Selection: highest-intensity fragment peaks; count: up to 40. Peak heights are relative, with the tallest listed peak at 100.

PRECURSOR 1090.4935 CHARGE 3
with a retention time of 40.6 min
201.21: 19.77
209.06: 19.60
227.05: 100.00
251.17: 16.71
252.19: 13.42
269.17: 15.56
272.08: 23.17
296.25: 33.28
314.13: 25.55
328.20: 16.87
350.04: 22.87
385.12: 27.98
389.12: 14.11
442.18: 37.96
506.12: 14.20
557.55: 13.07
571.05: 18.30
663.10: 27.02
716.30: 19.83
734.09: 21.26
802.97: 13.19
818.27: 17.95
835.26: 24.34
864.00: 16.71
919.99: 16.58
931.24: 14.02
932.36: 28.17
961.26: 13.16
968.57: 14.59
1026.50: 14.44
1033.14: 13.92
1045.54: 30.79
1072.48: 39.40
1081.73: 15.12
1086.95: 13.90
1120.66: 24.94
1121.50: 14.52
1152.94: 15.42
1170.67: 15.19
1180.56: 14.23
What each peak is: y(2)-18 at 209.06; y(2) at 227.05; b(3) at 314.13; y(3) at 328.20; y(4) or b(4) at 385.12; y(5) at 442.18; y(6) at 571.05; y(13)^2+ or y(7)-18 at 716.30; y(7) at 734.09; y(8) at 835.26; b(16)^2+ at 919.99; b(8) at 931.24; b(18)^2+ at 1045.54; y(20)^2+ at 1120.66; b(20)-17^2+ or b(20)-18^2+ at 1152.94; y(11) at 1180.56
Ranking:
- ISIAYDMHVGDEQEHLHNMTITYEGGTHA (high)
Molecular formula: C140H209N39O48S2; Calculated mass: 3268.4554 Da; Explained intensity: 49%; Cleavages seen: 11 of 28; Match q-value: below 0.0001; Protein: Uncharacterized beta-barrel protein YwiB (ywiB, O07624); Protein positions: 114-142; Taxon: Bacillus subtilis; Residues whose order the peaks leave open: I1-I3, A4-H8, G10-L16, H17-N18, M19-I21, H28-A29

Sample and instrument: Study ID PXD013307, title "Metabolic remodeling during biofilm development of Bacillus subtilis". Sample: Bacillus subtilis subsp. subtilis NCIB 3610 = ATCC 6051 = DSM 10. Experimental condition: strain: NCIB 3610; material: pellicle biofilm cells; time: 28 h. Enzymatic digestion was performed using trypsin. The peptide ions were fragmented by HCD. MS2 resolution: low (0.5 m/z tolerance).